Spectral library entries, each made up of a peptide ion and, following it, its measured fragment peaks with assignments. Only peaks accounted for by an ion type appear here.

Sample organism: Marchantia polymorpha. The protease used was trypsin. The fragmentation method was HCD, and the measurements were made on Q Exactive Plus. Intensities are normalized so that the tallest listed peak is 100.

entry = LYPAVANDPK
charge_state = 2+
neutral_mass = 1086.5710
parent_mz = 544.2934
Ion m/z	Relative	label
129.102	19	y1-H2O
130.086	7	y1-NH3
136.076	56	imm(Y)
141.102	15	internal-PA-CO
143.117	6	internal-AV-CO
147.113	16	y1
158.092	41	internal-AN-CO
169.097	26	internal-PA
171.113	4	internal-AV
186.087	11	internal-AN
226.154	9	y2-H2O
244.165	100	y2
249.160	50	a2
268.165	12	internal-PAV
277.155	9	b2
339.202	6	internal-PAVA
400.181	7	internal-VAND
406.219	44	y8 2+
568.272	58	internal-PAVAND
643.339	21	y6
714.378	15	y7
811.429	41	y8
How sure: secure

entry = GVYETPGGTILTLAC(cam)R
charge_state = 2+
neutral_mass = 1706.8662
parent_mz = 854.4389
Ion m/z	Relative	label
129.102	4	a2
136.075	29	imm(Y)
155.082	2	internal-PG
157.097	2	b2
175.119	7	y1
212.103	3	internal-PGG
231.098	2	internal-ET
265.118	3	internal-YE-CO
293.112	18	internal-YE
320.159	10	b3
335.149	3	y2
376.151	3	internal-YET-H2O
394.161	10	internal-YET
406.186	5	y3
421.208	4	a4
449.204	5	b4
519.270	3	y4
522.254	6	a5
532.237	5	b5-H2O
550.250	7	b5
570.812	3	y11-H2O 2+
579.818	22	y11 2+
620.316	8	y5
621.331	5	y12-H2O 2+
630.340	10	y12 2+
733.401	8	y6
767.393	2	y14-H2O 2+
846.485	3	y7
947.528	3	y8
1004.554	5	y9
1061.577	9	y10
1140.614	2	y11-H2O
1158.628	100	y11
1259.678	14	y12
1370.708	2	y13-H2O
1388.720	5	y13
How sure: secure

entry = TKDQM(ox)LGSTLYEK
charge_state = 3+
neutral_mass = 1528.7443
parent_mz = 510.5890
Ion m/z	Relative	label
101.071	7	imm(Q)
102.055	7	imm(E)
129.102	100	y1-H2O
130.086	21	y1-NH3
136.076	36	imm(Y)
147.112	37	y1
187.144	10	internal-TL-CO
189.087	8	internal-ST
215.139	7	internal-TL
230.149	12	b2
244.092	13	internal-DQ
258.144	26	y2-H2O
276.155	27	y2
277.155	7	internal-LY
293.115	11	internal-YE
302.126	6	b5-NH3 2+
310.638	30	b5 2+
345.176	9	b3
359.191	6	internal-LGST
391.126	15	internal-DQM(ox)
439.218	59	y3
455.224	18	b4-H2O
473.234	21	b4
489.257	15	prec-CH4SO 3+
552.302	28	y4
556.273	32	b5-CH4SO
602.259	6	b5-H2O
603.245	8	b5-NH3
620.269	40	b5
653.350	21	y5
740.381	47	y6
779.393	24	y7-H2O
797.402	87	y7
892.478	6	y8-H2O
910.488	16	y8
How sure: secure